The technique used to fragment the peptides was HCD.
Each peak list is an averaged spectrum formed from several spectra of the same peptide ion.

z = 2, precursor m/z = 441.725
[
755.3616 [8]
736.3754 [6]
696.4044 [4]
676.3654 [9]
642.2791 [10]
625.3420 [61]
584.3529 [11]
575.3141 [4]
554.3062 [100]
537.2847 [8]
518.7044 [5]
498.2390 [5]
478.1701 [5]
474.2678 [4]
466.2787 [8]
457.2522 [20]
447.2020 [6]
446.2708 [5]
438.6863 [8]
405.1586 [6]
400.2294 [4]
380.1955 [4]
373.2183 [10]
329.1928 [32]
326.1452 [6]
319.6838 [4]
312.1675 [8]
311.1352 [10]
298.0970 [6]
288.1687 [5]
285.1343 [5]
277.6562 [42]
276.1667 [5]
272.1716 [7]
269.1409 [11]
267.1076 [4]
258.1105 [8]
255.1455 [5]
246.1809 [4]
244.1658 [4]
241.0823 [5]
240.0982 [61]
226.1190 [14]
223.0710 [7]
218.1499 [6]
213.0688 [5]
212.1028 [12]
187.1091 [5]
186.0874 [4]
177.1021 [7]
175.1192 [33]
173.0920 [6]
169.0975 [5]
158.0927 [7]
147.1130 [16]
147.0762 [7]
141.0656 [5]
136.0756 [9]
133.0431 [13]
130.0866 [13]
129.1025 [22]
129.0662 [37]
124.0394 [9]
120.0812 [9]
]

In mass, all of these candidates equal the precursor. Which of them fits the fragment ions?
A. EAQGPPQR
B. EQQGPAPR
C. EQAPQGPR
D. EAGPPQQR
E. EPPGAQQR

Best fit: C
b and y ion matches: 4 for A, 4 for B, 8 for C, 3 for D and 1 for E.

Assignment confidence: secure
What each peak is: y1-NH3+ = 158.0927 | internal-AP = 169.0975 | y1+ = 175.1192 | internal-QG = 186.0874 | internal-PQ = 226.1190 | b2-H2O+ = 240.0982 | b2-NH3+ = 241.0823 | y2-NH3+ = 255.1455 | b2+ = 258.1105 | y5-NH3++ = 269.1409 | y2+ = 272.1716 | y5++ = 277.6562 | b3-H2O+ = 311.1352 | y3-NH3+ = 312.1675 | y3+ = 329.1928 | internal-PQGP = 380.1955 | y4+ = 457.2522 | y5+ = 554.3062 | y6+ = 625.3420 | y7-NH3+ = 736.3754